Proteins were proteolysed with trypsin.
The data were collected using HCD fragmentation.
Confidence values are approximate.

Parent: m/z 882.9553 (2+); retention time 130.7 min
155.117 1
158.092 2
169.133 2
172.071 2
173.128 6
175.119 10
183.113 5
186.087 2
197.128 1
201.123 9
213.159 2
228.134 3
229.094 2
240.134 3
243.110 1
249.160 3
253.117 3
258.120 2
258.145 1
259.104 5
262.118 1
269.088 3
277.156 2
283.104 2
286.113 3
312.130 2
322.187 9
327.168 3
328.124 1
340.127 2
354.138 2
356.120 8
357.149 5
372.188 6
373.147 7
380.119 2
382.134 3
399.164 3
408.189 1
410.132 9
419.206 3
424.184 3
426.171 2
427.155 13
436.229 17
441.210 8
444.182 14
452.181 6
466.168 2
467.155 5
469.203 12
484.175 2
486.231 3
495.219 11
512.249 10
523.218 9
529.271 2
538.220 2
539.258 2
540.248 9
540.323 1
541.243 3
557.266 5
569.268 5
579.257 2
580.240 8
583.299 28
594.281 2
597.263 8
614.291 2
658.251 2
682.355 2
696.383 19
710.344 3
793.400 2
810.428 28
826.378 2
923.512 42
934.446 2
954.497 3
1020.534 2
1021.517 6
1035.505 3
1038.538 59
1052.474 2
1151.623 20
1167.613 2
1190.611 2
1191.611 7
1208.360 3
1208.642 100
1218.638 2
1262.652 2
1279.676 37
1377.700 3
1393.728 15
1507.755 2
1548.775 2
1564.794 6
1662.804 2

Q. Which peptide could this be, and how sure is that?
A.
  ISGNNAGLDLNLFNFR (near certain, 99%)

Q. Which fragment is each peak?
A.
y1-NH3: 158.09
int GN: 172.07
a2: 173.13
y1: 175.12
b2-H2O: 183.11
int NA: 186.09
b2: 201.12
int LN: 228.13
int NN: 229.09
b3-H2O: 240.13
int NAG: 243.11
b3: 258.15
int SGN: 259.10
int FN: 262.12
int GNN: 286.11
y2: 322.19
int GNNA: 357.15
b4: 372.19
int SGNN: 373.15
y3-NH3: 419.21
y3: 436.23
b5-NH3: 469.20
b5: 486.23
a6: 529.27
b6-H2O: 539.26
b6-NH3: 540.25
b6: 557.27
y4: 583.30
b7-NH3: 597.26
b7: 614.29
y5: 696.38
b8-NH3: 710.34
y6-NH3: 793.40
y6: 810.43
y7: 923.51
y8-H2O: 1020.53
y8-NH3: 1021.52
y8: 1038.54
y9: 1151.62
y10-NH3: 1191.61
y10: 1208.64
y11-NH3: 1262.65
y11: 1279.68
y12: 1393.73
y13: 1507.76
y14: 1564.79

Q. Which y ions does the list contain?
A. y1, y2, y3, y4, y5, y6, y7, y8, y9, y10, y11, y12, y13 and y14.

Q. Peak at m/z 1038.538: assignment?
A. m/z 1038.538 corresponds to y8, i.e. the last 8 residues (DLNLFNFR), charge 1+.

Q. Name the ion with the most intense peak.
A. Assignment for m/z 1208.642: y10, i.e. the last 10 residues (GLDLNLFNFR), charge 1+.

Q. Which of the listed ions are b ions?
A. b2, b3, b4, b5, b6 and b7.